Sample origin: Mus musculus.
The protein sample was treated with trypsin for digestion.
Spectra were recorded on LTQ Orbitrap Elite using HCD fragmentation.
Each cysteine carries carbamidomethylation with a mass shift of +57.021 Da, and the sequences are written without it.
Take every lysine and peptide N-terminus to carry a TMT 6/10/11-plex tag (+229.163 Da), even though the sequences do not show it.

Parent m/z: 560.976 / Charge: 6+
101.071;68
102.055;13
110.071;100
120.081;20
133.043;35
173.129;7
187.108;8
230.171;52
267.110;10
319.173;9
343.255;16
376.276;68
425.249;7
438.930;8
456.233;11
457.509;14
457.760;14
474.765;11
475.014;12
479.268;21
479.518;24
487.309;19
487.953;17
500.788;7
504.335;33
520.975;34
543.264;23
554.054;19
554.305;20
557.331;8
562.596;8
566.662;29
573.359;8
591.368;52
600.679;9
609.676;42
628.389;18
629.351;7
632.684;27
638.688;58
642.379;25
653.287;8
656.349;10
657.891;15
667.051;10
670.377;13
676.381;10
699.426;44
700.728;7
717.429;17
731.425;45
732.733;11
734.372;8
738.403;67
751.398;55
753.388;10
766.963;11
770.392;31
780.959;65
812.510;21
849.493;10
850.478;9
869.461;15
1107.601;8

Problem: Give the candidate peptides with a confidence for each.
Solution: RCKPVNTFVHESLADVQAVCSQK (secure, 99%)

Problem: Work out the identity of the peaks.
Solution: y1+ (376.28), y2+ (504.34), y3+ (591.37), y4+ (751.40), b7++ (657.89), b7+++ (438.93), b8++ (731.43), b8+++ (487.95), b9++ (780.96), b9+++ (520.98), b10++ (849.49), b10+++ (566.66), b11+++ (609.68), b12+++ (638.69), b13+++ (676.38), b15+++ (738.40), y2-NH3+ (487.31), y3-H2O+ (573.36), y4-NH3+ (734.37), internal-HE (267.11), imm Q (101.07), imm E (102.06), imm H (110.07), imm F (120.08), imm C(cam) (133.04), cleaved tag (230.17)